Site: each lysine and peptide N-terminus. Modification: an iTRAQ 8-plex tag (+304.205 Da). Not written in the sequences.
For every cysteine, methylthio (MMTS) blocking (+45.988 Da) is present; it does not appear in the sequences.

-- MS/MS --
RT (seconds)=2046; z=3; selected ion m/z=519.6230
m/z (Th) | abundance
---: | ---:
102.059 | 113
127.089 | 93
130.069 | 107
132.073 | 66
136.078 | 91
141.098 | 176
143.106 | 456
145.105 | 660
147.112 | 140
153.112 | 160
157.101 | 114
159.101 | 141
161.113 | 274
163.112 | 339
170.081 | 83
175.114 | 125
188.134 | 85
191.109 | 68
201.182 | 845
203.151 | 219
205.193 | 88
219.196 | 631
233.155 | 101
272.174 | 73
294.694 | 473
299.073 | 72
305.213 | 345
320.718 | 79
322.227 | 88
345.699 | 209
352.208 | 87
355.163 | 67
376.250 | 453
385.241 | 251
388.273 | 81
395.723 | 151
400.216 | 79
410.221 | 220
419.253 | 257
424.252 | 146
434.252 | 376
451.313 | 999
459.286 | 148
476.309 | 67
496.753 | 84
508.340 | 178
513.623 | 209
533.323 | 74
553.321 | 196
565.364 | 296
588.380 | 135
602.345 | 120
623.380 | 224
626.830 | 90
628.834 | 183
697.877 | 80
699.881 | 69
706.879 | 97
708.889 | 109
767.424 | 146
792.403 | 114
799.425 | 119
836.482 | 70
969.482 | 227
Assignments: 451.313: y_1, 588.380: y_2, 294.694: y_2^2, 352.208: y_3^2, 395.723: y_4^2, 496.753: y_6^2, 565.364: b_2, 767.424: b_4, 969.482: b_6, 513.623: prec-H2O^3, 305.213: tag ion
Potential peptides:
- FISDSDHK (98%)
PTMs: only the fixed ones
Molecular formula: C55[13C]14H109N17[15N]2O21
Calculated mass: 1555.8456 Da
Precursor mass error: +1.0 ppm
Matched intensity: 25%
Stretches of unproven order: F1-I2, S3-D4

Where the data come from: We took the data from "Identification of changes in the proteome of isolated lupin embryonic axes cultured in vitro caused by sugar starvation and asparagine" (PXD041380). Species in the dataset: Lupinus albus and Lupinus mutabilis. Recorded for this sample: material: embryonic axes; time: 96 h in vitro culture; medium: Heller medium. The digesting enzyme was trypsin. Instrument: Q Exactive.